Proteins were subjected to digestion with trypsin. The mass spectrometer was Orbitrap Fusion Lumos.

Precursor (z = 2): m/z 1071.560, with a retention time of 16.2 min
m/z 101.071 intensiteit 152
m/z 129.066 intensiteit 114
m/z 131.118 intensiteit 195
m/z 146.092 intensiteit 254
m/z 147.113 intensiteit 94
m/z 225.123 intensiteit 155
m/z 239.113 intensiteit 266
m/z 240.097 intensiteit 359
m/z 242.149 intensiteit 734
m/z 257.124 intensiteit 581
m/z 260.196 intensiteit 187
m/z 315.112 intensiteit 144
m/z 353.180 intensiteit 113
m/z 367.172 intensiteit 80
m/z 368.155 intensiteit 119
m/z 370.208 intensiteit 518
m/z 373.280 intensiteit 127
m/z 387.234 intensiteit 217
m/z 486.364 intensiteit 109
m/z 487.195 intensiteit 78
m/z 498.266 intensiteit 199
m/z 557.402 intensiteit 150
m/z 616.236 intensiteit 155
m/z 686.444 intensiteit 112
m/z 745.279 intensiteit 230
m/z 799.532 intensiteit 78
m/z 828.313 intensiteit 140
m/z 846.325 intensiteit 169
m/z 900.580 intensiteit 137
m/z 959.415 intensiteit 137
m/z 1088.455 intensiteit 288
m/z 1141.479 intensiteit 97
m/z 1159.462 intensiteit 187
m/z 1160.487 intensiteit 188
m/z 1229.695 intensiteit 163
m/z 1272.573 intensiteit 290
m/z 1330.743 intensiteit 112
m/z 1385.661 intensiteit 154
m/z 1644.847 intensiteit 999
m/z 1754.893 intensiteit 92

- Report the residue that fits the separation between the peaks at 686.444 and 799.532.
  The gap amounts to 113.088; the matching residue is leucine or isoleucine (L/I) at residue mass 113.084.

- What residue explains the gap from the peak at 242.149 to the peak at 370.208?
  A gap of 128.059 fits glutamine (Q), residue mass 128.059.

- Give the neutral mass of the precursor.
  (m/z − 1.00728) × 2 = 2141.105 Da.

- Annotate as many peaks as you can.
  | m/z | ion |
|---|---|
| 147.113 | y1 +K |
| 260.196 | y2 +L |
| 373.280 | y3 +I |
| 486.364 | y4 +L |
| 557.402 | y5 +A |
| 686.444 | y6 +E |
| 799.532 | y7 +L |
| 900.580 | y8 +T |
| 1229.695 | y11 +AEE |
| 1330.743 | y12 +T |
| 1644.847 | y15 +PGC[+57.0215] |
| 242.149 | b2 +LQ |
| 370.208 | b3 +Q |
| 498.266 | b4 +Q |
| 1754.893 | y16-H2O |
| 225.123 | b2-NH3 |
| 353.180 | b3-NH3 |
| 257.124 | int(QQ) |
| 315.112 | int(PGC[+57.0215]) |
| 487.195 | int(PGC[+57.0215]TA) |
| 616.236 | int(PGC[+57.0215]TAE) |
| 101.071 | imm(Q) |

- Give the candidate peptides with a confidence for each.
  LQQQPGC[+57.0215]TAEETLEALILK, 99%

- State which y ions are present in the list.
  y1, y2, y3, y4, y5, y6, y7, y8, y11, y12 and y15.